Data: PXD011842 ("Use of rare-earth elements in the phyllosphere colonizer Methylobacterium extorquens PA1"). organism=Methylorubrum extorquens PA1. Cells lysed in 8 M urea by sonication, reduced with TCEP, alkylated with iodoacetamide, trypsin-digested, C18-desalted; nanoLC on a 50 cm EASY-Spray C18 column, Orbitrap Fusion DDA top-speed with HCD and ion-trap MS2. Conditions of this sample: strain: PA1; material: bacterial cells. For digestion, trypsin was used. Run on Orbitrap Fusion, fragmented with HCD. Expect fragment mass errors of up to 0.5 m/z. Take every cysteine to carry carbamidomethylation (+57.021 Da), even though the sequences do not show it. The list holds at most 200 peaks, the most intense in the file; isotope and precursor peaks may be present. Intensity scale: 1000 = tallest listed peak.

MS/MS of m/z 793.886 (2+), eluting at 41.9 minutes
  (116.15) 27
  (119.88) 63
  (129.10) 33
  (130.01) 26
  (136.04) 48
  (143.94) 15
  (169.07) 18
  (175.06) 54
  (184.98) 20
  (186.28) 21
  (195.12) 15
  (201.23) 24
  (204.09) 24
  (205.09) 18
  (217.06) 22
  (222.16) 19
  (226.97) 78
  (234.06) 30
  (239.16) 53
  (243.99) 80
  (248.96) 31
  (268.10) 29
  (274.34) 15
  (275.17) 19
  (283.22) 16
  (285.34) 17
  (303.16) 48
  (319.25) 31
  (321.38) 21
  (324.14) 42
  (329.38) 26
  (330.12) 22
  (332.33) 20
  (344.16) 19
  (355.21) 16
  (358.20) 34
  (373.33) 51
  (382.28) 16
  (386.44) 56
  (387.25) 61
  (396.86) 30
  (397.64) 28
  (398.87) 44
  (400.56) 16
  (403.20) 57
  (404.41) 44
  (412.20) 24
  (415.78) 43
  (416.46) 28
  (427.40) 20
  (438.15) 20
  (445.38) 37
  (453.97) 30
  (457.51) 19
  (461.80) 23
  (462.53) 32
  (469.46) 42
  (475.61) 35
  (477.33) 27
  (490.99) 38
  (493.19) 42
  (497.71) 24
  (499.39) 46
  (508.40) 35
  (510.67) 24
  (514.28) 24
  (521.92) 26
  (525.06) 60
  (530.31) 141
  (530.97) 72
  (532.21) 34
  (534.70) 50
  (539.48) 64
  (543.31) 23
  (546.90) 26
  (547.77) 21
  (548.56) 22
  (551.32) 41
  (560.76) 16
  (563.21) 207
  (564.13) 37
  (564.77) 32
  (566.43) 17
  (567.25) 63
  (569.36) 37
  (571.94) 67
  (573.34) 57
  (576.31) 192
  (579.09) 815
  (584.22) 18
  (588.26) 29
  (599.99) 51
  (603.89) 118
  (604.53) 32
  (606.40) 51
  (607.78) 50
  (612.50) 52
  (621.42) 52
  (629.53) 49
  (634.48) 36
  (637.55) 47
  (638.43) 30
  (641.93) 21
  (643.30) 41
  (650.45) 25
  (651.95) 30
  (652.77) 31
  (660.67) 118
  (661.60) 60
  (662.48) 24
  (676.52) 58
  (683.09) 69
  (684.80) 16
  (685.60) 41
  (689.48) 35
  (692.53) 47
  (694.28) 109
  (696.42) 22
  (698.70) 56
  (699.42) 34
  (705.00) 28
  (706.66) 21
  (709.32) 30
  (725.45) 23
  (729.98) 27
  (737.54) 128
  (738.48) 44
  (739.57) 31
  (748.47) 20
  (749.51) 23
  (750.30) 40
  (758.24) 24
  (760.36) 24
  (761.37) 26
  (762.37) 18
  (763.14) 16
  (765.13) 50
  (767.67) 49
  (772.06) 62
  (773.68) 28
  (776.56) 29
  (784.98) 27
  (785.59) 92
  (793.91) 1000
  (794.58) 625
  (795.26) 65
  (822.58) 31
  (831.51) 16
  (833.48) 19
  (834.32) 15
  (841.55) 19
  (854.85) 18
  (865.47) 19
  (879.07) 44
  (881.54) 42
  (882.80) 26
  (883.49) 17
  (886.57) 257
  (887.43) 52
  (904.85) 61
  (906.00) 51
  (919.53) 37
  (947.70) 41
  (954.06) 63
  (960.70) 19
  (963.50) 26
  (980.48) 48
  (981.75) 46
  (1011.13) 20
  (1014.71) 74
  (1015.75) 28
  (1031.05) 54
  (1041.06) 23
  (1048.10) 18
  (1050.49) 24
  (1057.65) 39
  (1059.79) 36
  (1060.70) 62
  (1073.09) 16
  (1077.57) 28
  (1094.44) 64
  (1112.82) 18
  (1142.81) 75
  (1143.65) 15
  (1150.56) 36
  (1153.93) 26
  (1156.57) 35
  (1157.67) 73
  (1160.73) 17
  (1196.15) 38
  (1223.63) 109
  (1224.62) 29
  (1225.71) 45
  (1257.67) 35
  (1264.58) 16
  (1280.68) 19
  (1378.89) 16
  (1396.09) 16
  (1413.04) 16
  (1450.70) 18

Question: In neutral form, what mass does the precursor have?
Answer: 1585.757 Da [(m/z − 1.00728) × 2].

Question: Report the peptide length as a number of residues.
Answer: Residues: 12.

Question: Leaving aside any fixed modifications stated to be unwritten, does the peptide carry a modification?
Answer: No, none to report.

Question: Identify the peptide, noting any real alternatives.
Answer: ISEDQKFYCLQR (99%)

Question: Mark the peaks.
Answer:
mz,ion
201.23,b2
416.46,y3
427.40,b4-H2O
445.38,b4
571.94,y8++
573.34,b5
576.31,y4
694.28,y10++
737.54,y11++
831.51,b7-NH3
886.57,y6
887.43,y6 iso1
1014.71,y7
1015.75,y7 iso1
1142.81,y8
1143.65,y8 iso1

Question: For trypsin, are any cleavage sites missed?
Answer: 1 left uncut: after K6.

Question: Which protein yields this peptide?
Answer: Fe-S cluster assembly protein SufB (sufB, A0AAX3WCG5), residues 434 to 445 (shared; other genes: 1).